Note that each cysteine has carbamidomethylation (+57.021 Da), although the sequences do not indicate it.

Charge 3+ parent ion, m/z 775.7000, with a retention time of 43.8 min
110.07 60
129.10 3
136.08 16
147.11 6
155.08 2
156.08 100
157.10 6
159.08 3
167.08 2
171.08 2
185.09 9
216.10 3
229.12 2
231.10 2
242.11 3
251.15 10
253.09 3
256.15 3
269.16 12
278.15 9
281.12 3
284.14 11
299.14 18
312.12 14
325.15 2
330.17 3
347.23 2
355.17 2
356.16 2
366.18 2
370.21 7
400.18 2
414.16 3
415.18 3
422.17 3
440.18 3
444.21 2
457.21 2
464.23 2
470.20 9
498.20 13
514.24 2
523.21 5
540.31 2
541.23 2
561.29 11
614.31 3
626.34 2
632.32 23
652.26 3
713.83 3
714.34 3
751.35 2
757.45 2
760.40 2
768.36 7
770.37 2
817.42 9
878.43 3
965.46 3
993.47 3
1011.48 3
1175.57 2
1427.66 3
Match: TGPSNTEVIHN(deam)YGHGGYGLTIH
Match confidence: good
Other candidates: -
Molecular formula: C102H149N29O34; Calculated monoisotopic mass: 2324.0822 Da; Precursor mass error: -1.7 ppm; Intensity explained: 67%; Source protein: D-amino-acid oxidase (DAO, P14920); Taxon: Homo sapiens; Residues whose order the peaks leave open: T1-G2, P3-N5, T6-V8, H10-H14, G16-Y17, G18-L19
Fragment annotation: 156.08 y1, 269.16 y2, 370.21 y3, 540.31 y5, 760.40 y7, 817.42 y8, 713.83 y13²⁺, 770.37 y14²⁺, 159.08 b2, 457.21 b5, 251.15 y2-H2O, 325.15 b4-H2O, 440.18 b5-NH3, 541.23 b6-NH3, 768.36 b8-H2O, 155.08 int. GP, 157.10 int. PS-CO, 167.08 int. PS-H2O, 185.09 int. PS, 216.10 int. NT, 229.12 int. EV, 231.10 int. TE, 242.11 int. GPS, 253.09 int. HN(deam), 281.12 int. PSN-H2O, 299.14 int. PSN, 330.17 int. TEV, 356.16 int. GPSN, 366.18 int. IHN(deam), 400.18 int. PSNT, 415.18 int. YGHG, 444.21 int. NTEV, 110.07 Imm-H, 136.08 Imm-Y

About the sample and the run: Sampled organism(s): Homo sapiens. Fragmentation type: HCD.